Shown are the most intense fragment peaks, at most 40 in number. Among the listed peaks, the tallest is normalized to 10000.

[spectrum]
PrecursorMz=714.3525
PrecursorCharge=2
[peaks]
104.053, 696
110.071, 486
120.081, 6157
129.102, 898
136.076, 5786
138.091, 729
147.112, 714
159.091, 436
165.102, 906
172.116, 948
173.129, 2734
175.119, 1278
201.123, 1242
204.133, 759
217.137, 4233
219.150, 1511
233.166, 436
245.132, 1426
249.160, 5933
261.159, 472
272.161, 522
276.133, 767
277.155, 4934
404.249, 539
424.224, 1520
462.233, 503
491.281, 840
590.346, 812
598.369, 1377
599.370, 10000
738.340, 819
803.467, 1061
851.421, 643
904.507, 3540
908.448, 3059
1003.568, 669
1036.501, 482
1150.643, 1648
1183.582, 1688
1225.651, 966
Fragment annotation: y1 +R = 175.119, y4 +TGE = 462.233, y6 +EF = 738.340, y7 +I = 851.421, y8 +G = 908.448, y9 +Q = 1036.501, y10 +F = 1183.582, b2 +MI = 245.132, a2 = 217.137, imm M = 104.053, imm F = 120.081
Candidates:
- MIFQGIEFTGER: 0.99
Modified residues: none; Calculated mass: 1426.6915 Da; Share of listed intensity explained: 28%; Backbone bonds with an ion: 7 of 11; Protein: Valine--tRNA ligase (valS, Q05873); Residues: 496-507; Organism: Bacillus subtilis; Measured neutral mass: 1426.690 Da

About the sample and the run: The sample analysed here came from Bacillus subtilis subsp. subtilis str. 168. The sample: strain: 168. Cleavage enzyme: trypsin. The mass spectrometer used for acquisition was Q Exactive.